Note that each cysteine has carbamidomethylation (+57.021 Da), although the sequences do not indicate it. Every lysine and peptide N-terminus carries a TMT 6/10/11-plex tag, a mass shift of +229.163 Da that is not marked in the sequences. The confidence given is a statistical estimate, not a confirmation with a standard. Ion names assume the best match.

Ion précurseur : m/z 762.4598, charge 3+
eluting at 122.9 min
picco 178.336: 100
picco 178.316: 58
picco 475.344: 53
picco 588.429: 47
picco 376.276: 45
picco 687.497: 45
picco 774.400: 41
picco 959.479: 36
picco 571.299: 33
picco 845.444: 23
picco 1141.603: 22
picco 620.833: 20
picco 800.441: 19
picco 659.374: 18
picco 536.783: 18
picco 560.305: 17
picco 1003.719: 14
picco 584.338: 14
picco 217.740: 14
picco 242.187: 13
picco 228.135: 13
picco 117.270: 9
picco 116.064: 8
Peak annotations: 376.276 is y1 | 475.344 is y2 | 588.429 is y3 | 687.497 is y4 | 560.305 is b3 | 659.374 is b4 | 774.400 is b5 | 845.444 is b6 | 959.479 is b7 | 228.135 is NL internal
Proposed peptide: GCIVDANLSVLNLVIVK
Match confidence: very high
Elemental formula: C97[13C]8H183N23[15N]2O28S
Backbone bonds with an ion: 9 of 16
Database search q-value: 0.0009
Protein: Small ribosomal subunit protein eS6 (RPS6, P62753)
Taxon: Homo sapiens
Measured neutral mass: 2284.358 Da
Residues the ladder does not order: G1-I3, L8-L13

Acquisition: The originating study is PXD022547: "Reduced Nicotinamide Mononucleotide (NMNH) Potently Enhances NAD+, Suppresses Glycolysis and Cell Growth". Source organism: Homo sapiens. The sample: material: cultured cells. The digestion used trypsin. Precursors were fragmented using HCD; instrument: Orbitrap Fusion Lumos.